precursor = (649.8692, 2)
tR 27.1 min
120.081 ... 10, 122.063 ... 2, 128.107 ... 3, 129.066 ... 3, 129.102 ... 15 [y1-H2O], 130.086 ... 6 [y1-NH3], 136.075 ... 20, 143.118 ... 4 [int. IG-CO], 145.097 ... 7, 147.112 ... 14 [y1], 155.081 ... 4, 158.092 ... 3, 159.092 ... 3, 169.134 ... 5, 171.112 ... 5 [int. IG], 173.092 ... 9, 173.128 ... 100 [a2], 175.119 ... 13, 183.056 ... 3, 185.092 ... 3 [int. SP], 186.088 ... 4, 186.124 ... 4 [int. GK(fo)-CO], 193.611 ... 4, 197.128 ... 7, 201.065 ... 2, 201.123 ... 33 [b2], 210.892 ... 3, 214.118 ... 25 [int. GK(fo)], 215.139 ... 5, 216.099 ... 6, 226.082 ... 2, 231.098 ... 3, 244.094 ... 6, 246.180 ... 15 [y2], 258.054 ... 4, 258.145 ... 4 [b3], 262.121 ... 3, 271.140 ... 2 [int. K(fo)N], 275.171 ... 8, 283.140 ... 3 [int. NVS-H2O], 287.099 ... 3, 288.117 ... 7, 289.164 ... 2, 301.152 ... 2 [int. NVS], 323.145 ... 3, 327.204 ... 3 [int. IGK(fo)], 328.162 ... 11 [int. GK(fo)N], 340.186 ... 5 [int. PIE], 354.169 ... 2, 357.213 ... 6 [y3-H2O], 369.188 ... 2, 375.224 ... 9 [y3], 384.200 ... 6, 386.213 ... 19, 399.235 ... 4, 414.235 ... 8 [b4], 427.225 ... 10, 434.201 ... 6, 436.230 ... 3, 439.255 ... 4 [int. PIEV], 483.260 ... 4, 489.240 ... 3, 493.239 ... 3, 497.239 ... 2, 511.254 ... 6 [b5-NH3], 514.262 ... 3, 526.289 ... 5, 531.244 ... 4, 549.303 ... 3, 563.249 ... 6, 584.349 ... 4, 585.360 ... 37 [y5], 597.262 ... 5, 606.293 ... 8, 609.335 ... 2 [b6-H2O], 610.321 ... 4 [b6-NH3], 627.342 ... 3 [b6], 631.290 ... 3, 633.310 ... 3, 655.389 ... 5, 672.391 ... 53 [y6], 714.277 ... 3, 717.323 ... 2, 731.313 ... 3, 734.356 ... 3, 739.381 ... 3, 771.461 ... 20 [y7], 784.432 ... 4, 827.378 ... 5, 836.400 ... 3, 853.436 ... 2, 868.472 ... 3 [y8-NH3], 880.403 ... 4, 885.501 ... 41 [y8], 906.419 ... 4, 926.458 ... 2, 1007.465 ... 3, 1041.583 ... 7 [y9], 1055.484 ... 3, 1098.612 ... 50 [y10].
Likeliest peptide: SIGK(fo)NVSPIEVK, probability 0.90
Formula: C57H99N15O19
Cleavages seen: 9 of 11
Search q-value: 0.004

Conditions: Sample organism: Arabidopsis thaliana. The study maps the protein composition of thylakoid membrane domains (grana, grana margins or connecting domain, curvature, stroma lamellae) in Arabidopsis. Thylakoids were fractionated by digitonin solubilisation and differential centrifugation, and fractions were analysed by shotgun proteomics. The two runs here are a grana and a stroma lamellae fraction. Sample details: strain: Col-0; genotype: wild type; material: thylakoid grana fraction. Cleaved with trypsin. Recorded with HCD fragmentation (instrument: Q Exactive).